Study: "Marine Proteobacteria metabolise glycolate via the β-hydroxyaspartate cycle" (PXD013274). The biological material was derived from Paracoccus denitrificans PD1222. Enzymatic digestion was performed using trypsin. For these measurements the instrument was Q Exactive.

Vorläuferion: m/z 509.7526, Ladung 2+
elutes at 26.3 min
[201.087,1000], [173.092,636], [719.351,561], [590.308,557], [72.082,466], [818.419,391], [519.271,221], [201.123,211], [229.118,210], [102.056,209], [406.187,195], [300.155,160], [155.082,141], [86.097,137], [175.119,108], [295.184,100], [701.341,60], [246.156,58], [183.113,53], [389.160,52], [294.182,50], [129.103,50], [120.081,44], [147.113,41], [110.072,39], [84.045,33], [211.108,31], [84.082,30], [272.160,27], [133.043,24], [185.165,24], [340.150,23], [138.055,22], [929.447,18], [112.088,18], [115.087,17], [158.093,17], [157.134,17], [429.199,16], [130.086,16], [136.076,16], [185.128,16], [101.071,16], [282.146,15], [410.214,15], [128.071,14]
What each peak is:
* 175.119 = y1
* 246.156 = y2
* 406.187 = y3
* 519.271 = y4
* 590.308 = y5
* 719.351 = y6
* 818.419 = y7
* 201.087 = b2
* 300.155 = b3
* 429.199 = b4
* 158.093 = y1-NH3
* 389.160 = y3-NH3
* 701.341 = y6-H2O
* 929.447 = y8-H2O
* 282.146 = b3-H2O
* 173.092 = a2
* 272.160 = a3
* 157.134 = internal AL-CO
* 185.128 = internal AL
* 201.123 = internal EV-CO
* 211.108 = internal EV-H2O
* 229.118 = internal EV
* 72.082 = immonium V
* 84.045 = immonium E-H2O
* 86.097 = immonium L/I
* 102.056 = immonium E
* 112.088 = immonium R-NH3
* 133.043 = immonium C(cam)
Proposed peptides:
- AEVEALC[+57.0215]AR (0.99)
Mods: carbamidomethylation on C7
Precursor mass error: -0.7 ppm
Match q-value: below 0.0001
From protein: Serine hydroxymethyltransferase (glyA, A1B0I7)
Species: Paracoccus denitrificans